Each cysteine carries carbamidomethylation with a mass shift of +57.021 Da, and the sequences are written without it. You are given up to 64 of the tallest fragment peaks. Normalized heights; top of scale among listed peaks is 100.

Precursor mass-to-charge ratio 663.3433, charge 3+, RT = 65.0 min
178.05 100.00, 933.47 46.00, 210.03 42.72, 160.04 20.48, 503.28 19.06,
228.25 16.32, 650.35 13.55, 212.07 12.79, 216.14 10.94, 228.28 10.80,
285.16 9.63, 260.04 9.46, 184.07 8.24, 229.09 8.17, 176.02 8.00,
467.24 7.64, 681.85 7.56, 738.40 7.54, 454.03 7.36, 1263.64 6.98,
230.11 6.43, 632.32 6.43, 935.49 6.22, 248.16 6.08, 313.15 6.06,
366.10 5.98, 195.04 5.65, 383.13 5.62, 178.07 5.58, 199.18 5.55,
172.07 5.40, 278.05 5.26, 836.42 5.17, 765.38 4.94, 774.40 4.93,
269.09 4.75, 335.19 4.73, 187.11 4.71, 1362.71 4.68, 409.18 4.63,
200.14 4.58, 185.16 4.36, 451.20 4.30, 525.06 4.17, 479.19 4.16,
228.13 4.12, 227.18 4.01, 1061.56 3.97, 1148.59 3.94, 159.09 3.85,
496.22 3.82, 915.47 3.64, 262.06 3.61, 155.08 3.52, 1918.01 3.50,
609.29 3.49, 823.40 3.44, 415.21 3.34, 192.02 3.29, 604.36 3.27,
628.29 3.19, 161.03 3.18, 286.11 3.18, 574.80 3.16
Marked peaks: 248.16 [y_2 +TK], 335.19 [y_3 +S], 503.28 [y_5 +PA], 650.35 [y_6 +F], 765.38 [y_7 +D], 836.42 [y_8 +A], 933.47 [y_9 +P], 467.24 [y_9^2], 1061.56 [y_10 +K], 1148.59 [y_11 +S], 574.80 [y_11^2], 1263.64 [y_12 +N(deam)], 632.32 [y_12^2], 1362.71 [y_13 +V], 681.85 [y_13^2], 738.40 [y_14^2 +L], 229.09 [b_2 +NN], 286.11 [b_3 +G], 159.09 [y_3-18^2], 915.47 [y_9-18], 212.07 [b_2-17], 269.09 [b_3-17], 383.13 [b_4-17], 496.22 [b_5-17], 609.29 [b_6-17], 823.40 [b_8-17], 285.16 [internal-GNI]
Ranked matches:
* NNGNILVN(deam)SKPADFPASTK | 0.99
Calculated monoisotopic mass: 1987.0011 Da | Error: +3.5 ppm | Explained intensity: 37% | Bond coverage: 14 of 18 | Neutral mass: 1987.008 Da | Residues the ladder does not order: N4-I5, P15-A16, T18-K19

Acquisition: The sample under study is from Temnothorax nylanderi. Protein cleavage by trypsin. Acquired on Q Exactive HF with HCD.